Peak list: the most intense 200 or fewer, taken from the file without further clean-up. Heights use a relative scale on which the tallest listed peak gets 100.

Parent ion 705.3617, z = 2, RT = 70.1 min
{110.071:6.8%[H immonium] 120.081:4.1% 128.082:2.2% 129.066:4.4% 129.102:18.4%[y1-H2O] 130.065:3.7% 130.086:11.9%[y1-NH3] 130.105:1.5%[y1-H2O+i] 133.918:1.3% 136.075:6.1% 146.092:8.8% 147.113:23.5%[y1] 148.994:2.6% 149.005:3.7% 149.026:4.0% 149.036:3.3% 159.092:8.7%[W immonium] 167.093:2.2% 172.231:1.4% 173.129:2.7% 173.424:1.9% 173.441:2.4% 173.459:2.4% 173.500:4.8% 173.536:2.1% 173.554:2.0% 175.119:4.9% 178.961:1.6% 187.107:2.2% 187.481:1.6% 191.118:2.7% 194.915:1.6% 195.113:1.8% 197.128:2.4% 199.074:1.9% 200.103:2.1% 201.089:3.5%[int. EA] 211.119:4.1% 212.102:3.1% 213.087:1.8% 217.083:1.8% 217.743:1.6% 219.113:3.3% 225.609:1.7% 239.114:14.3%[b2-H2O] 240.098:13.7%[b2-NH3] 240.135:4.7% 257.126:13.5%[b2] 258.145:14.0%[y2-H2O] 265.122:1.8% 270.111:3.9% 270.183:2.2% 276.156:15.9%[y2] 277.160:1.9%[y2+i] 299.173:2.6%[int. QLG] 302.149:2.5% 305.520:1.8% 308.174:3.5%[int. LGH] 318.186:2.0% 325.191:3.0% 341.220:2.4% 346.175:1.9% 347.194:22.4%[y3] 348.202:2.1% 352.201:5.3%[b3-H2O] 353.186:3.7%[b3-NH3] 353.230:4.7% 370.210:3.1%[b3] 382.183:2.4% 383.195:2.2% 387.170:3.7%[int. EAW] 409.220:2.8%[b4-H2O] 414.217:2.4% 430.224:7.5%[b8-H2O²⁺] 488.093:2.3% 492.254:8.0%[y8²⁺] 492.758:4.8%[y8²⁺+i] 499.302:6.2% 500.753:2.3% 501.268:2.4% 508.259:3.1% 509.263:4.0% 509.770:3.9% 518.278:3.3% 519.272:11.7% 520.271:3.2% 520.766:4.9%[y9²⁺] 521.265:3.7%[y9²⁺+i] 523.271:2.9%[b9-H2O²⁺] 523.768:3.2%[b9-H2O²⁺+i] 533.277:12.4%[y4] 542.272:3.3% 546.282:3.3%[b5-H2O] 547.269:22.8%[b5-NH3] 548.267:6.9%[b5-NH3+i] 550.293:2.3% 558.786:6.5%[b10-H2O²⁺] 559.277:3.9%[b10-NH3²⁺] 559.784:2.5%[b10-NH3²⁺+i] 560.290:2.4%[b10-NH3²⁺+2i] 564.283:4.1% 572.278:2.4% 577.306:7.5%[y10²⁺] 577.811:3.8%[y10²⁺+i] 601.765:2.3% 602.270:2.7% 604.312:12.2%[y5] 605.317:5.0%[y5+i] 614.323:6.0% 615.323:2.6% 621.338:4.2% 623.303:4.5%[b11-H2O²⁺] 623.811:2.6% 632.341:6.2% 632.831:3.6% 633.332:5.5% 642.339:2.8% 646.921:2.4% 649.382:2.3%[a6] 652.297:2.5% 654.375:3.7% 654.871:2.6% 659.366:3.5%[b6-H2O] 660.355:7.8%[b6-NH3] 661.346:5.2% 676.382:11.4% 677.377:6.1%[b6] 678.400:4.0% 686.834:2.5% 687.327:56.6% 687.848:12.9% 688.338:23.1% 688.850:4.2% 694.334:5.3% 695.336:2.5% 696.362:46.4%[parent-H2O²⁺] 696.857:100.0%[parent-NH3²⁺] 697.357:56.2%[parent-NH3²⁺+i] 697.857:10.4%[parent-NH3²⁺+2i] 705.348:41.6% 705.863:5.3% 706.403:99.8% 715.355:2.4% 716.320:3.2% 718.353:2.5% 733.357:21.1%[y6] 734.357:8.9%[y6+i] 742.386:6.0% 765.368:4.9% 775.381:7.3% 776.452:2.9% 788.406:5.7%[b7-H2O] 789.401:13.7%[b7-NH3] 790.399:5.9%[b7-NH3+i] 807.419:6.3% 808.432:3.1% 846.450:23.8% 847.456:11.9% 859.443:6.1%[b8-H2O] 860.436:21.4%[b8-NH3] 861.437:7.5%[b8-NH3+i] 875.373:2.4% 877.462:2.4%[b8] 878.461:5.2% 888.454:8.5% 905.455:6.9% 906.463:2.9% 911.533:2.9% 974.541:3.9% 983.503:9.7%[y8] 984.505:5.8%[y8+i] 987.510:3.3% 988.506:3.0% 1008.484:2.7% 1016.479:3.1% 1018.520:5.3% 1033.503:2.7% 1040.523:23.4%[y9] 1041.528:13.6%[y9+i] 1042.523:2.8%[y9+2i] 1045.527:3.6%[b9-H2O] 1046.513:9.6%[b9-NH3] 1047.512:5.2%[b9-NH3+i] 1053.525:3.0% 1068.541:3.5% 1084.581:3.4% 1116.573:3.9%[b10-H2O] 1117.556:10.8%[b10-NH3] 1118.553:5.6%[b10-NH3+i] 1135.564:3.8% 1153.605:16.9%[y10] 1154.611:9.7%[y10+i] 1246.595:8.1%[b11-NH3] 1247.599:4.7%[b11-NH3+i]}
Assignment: QQLGHIEAWAEK [firm, 99%]
Elemental formula: C63H96N18O19 | Intensity explained: 54% | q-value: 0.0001 | Protein's organism: Homo sapiens | Residues whose order the peaks leave open: H5-I6

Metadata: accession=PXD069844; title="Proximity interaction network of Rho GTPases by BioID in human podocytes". The analysed material came from Homo sapiens. Recorded for this sample: material: immortalized podocytes, streptavidin pulldown; treatment: BioID bait Rac1; genotype: wild type. Digestion enzyme: trypsin. For these measurements the instrument was Orbitrap Fusion.